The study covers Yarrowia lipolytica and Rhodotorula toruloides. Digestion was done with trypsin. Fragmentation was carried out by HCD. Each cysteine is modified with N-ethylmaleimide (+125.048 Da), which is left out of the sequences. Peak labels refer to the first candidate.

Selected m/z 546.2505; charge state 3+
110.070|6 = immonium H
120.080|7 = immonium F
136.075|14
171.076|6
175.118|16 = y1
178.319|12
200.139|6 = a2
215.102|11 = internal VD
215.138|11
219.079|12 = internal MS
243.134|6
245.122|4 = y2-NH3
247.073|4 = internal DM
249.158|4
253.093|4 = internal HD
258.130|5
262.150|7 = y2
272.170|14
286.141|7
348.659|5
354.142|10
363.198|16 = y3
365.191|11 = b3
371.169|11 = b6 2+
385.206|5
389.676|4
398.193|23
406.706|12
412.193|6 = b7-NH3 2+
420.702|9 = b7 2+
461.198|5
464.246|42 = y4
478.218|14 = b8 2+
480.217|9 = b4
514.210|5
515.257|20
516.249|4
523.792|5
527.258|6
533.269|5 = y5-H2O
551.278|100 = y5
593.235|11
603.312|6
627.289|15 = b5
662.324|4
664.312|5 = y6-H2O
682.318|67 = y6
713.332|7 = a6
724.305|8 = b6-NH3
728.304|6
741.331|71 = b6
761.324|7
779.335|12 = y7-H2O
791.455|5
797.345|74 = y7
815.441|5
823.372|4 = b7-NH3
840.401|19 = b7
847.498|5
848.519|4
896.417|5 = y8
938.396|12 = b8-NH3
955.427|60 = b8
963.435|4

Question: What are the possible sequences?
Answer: NLHDFNVDMSTTSR
P(correct): 99%

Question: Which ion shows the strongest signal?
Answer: m/z 551.278 is labelled y5, which refers to the last 5 residues (STTSR), charge 1+.

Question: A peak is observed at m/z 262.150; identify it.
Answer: The identity of the m/z 262.150 peak is y2: the last 2 residues (SR), charge 1+.

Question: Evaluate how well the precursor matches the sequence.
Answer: m/z calculated: 546.2510. Resulting error: -0.9 ppm.

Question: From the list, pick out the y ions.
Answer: y1, y2, y3, y4, y5, y6, y7 and y8.